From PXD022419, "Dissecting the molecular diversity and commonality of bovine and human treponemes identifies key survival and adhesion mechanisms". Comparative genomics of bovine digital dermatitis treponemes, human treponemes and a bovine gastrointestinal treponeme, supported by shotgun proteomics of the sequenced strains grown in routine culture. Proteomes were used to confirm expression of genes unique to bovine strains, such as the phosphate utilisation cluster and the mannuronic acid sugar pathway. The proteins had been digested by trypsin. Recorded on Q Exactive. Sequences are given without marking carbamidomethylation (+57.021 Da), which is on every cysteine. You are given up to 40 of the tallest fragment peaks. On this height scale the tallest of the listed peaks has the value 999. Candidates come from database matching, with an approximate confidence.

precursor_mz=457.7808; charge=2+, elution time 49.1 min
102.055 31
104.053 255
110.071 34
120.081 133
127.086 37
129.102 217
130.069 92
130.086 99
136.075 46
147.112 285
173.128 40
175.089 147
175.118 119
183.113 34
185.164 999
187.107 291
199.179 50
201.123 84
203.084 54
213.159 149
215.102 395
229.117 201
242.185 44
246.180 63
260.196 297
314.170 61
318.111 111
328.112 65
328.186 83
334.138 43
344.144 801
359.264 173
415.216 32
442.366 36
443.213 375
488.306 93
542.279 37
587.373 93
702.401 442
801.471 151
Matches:
1. LVDVEVLK	0.99
Theoretical neutral mass: 913.5484 Da
Precursor mass error: -1.5 ppm
Intensity explained: 79%
Cleavages seen: 7 of 7
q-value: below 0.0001
Protein match: DNA polymerase III subunit gamma/tau (dnaX, A0AA87NU14)
Protein positions: 177-184
Observed mass: 913.547 Da
Stretches of unproven order: none
Fragment assignments:
| m/z | ion |
|---|---|
| 102.055 | immonium E |
| 129.102 | y1-H2O |
| 130.086 | y1-NH3 |
| 147.112 | y1 |
| 185.164 | a2 |
| 187.107 | int VD-CO |
| 201.123 | int VE-CO |
| 213.159 | b2 |
| 215.102 | int VD |
| 229.117 | int VE |
| 242.185 | y2-H2O |
| 260.196 | y2 |
| 314.170 | int VDV |
| 328.186 | b3 |
| 344.144 | int DVE |
| 359.264 | y3 |
| 443.213 | int VDVE |
| 488.306 | y4 |
| 587.373 | y5 |
| 702.401 | y6 |
| 801.471 | y7 |